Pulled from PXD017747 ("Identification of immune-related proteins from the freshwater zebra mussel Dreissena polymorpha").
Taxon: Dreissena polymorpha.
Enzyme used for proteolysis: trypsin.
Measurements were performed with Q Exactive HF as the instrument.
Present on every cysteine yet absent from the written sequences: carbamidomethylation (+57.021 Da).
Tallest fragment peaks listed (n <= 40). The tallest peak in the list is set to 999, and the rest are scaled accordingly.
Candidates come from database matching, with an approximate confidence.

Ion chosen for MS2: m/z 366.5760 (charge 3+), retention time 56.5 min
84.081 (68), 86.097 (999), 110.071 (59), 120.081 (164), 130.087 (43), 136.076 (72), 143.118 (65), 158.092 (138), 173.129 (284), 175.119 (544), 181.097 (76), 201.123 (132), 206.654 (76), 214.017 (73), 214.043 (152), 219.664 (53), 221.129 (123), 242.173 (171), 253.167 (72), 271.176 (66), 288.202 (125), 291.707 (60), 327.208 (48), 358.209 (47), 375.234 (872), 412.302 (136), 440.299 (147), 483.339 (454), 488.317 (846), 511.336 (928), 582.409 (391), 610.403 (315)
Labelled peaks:
ion	m/z
y1 +R	175.119
y2 +L	288.202
y3 +S	375.234
y4 +L	488.317
b4	440.299
b5 +A	511.336
b6 +V	610.403
y1-NH3	158.092
y2-NH3	271.176
y3-NH3	358.209
b2-NH3	253.167
a4	412.302
a5	483.339
a6	582.409
int. LS-CO	173.129
int. LS	201.123
imm. L/I	86.097
First choice: LRGLAVLSLR
Certainty: 99%
Molecular formula: C49H92N16O12
Precursor error: -1.7 ppm
Share of listed intensity explained: 83%
Cleavages seen: 6 of 9